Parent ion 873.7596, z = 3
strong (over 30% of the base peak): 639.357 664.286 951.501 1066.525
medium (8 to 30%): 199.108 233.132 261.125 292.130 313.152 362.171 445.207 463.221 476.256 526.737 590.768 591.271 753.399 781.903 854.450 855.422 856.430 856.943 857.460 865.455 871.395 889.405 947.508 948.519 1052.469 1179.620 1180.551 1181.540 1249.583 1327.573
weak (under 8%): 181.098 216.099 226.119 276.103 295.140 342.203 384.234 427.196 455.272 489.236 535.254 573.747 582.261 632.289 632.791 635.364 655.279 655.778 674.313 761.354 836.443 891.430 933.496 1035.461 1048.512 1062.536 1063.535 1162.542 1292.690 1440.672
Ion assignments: 384.23 y_4, 455.27 y_5, 639.36 y_7, 753.40 y_8, 854.45 y_9, 951.50 y_10, 476.26 y_10(2+), 1066.53 y_11, 1179.62 y_12, 1292.69 y_13, 199.11 b_2, 362.17 b_3, 463.22 b_4, 674.31 b_6, 761.35 b_7, 889.41 b_8, 1052.47 b_9, 1327.57 b_11, 836.44 y_9-H2O, 933.50 y_10-H2O, 1048.51 y_11-H2O, 181.10 b_2-H2O, 445.21 b_4-H2O, 871.40 b_8-H2O, 216.10 internal SQ, 261.13 internal PY, 276.10 internal QM(+15.99), 292.13 internal QY, 295.14 internal TPN-H2O, 313.15 internal TPN, 342.20 internal LLD, 427.20 internal PNSQ, 489.24 internal M(+15.99)LLD
Possible identities: {"TPYTPNSQYQM(+15.99)LLDPTNPSAGTAK(+8.01)": "98%"}
Mods: oxidation on M11 and a heavy SILAC label on K24
Monoisotopic mass: 2618.2414 Da
Intensity explained: 60%
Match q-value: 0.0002
Protein match: MYND-type zinc finger-containing chromatin reader ZMYND8 (ZMYND8, Q9ULU4)
Species: Homo sapiens
Neutral mass: 2618.257 Da

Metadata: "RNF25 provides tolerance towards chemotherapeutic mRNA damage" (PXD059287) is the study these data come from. The sample under study is from Homo sapiens. The sample: strain: HAP1; material: cells; dose: 5 µM; time: 4 hours; extract: diGly (ubiquitin remnant) peptide enrichment. Digestion enzyme: trypsin. Measured on Q Exactive Plus (HCD).